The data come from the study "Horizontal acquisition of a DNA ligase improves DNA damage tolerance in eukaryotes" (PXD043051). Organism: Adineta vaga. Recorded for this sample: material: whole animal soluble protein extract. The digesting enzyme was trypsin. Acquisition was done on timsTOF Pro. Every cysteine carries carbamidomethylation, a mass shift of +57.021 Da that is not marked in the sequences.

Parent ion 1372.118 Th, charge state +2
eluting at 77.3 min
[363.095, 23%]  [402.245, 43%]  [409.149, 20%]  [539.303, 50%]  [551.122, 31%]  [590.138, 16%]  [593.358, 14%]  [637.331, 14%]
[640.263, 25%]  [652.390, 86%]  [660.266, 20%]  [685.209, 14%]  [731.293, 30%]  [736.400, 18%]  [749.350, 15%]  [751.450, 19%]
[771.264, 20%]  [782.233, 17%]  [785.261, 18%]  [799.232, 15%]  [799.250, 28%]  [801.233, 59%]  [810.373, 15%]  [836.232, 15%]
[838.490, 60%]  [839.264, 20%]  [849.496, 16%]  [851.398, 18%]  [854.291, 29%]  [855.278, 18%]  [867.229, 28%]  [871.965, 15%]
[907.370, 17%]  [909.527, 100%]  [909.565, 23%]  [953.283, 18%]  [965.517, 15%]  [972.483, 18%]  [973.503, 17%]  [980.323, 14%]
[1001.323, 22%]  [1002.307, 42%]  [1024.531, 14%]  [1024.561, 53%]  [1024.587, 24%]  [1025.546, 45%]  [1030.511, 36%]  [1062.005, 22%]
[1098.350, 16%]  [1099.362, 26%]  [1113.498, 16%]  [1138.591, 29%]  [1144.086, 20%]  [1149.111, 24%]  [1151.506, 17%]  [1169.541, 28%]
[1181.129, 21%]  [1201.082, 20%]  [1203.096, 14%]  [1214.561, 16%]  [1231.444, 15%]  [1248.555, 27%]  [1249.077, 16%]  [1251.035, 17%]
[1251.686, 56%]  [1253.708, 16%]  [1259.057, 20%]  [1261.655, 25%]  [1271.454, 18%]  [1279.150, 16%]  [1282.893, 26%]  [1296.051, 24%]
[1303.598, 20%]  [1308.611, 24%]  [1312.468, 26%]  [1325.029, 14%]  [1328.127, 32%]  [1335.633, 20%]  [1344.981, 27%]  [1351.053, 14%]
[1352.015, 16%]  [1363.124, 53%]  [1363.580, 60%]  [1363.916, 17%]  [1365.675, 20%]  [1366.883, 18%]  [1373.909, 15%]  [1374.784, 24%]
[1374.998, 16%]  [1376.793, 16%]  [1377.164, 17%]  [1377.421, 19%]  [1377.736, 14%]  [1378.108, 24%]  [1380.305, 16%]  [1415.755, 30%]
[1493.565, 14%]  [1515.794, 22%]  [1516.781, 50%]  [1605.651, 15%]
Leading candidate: FTCCDDMANLTYLNDASVLHNLR - firm
Backbone bonds with an ion: 14 of 22 | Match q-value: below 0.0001
Peak assignments:
402.245	y3
539.303	y4
652.390	y5
751.450	y6
838.490	y7
909.527	y8
1024.561	y9
1138.591	y10
1251.686	y11
1515.794	y13
871.965	y15^2+
1030.511	y18^2+
409.149	b3
799.232	b6
1001.323	b8
1605.651	b13
1098.350	b9-NH3
1312.468	b11-NH3
1363.124	p-H2O^2+
1363.580	p-NH3^2+
551.122	CCDD internal